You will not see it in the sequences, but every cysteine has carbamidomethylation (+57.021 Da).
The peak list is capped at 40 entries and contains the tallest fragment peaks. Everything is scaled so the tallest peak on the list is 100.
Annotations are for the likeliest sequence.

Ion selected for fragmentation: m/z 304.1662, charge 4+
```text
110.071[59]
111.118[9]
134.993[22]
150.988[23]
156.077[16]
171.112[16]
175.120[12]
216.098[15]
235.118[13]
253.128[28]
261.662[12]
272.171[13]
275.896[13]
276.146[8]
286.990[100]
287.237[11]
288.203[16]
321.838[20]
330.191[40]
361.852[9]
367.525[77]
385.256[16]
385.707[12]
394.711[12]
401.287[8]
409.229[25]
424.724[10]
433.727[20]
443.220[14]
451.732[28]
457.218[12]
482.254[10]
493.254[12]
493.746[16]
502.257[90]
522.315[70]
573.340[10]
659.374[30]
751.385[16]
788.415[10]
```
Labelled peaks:
ion	m/z
y(8) 2+	502.26
y(9) 3+	367.53
y(4)	522.32
imm H	110.07
y(5) 2+	330.19
y(5)	659.37
y(2)	253.13
y(7) 2+	451.73
y(3)	409.23
y(8)-NH3 2+	493.75
y(1)	156.08
TN internal	216.10
y(7)-NH3 2+	443.22
y(2)-H2O	235.12
y(9) 4+	275.90
y(4) 2+	261.66
y(8)-H2O 2+	493.25
y(6)-H2O 2+	385.71
y(6) 2+	394.71
y(6)	788.42
y(9) 4+ isotope	276.15
ID: IPTNEHLRPH (firm, 99%)
Precursor mass error: -0.5 ppm
Backbone bonds with an ion: 9 of 9
Protein: Transformation/transcription domain-associated protein (TRRAP, Q9Y4A5)
Organism: Homo sapiens
Observed mass: 1212.636 Da
Residues whose order the peaks leave open: none

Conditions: The sample derives from Homo sapiens. Fragmented by HCD.